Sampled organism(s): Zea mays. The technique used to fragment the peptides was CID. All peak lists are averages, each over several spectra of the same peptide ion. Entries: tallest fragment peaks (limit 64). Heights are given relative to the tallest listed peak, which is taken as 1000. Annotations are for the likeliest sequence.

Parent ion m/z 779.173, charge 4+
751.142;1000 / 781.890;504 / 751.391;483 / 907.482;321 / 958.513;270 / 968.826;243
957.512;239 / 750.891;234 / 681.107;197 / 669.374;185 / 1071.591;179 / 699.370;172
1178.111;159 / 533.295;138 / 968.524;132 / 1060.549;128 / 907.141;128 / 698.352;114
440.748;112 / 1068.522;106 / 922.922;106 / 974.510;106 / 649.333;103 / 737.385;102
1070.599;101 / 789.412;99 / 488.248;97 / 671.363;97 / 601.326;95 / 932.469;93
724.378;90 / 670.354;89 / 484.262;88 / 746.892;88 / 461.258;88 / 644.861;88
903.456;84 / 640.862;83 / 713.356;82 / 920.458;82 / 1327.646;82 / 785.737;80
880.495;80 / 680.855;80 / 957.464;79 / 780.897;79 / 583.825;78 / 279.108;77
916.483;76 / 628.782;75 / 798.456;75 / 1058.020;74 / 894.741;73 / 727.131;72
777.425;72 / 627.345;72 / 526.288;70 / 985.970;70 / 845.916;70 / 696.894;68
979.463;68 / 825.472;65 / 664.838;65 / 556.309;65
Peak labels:
mz,ion
440.748,y8++
533.295,y5
628.782,y11++
670.354,y6
750.891,y28++++
777.425,y14++
780.897,b15++
785.737,y21+++
845.916,y15++
880.495,y8
907.141,y25+++
907.482,y25+++ isotope
968.524,y27+++
1178.111,y21++
1327.646,y12
What it could be:
- LPPSPPAVPFLGHLHLLASEC[+57.0215]PLHSSLAR - fairly high, 90%
Calculated monoisotopic mass: 3112.6644 Da
Matched intensity: 21%
Bonds covered: 11 of 28
Order not shown by the fragments: P3-S4, P5-V8, P9-L14, S19-C21, P22-L23, S25-R29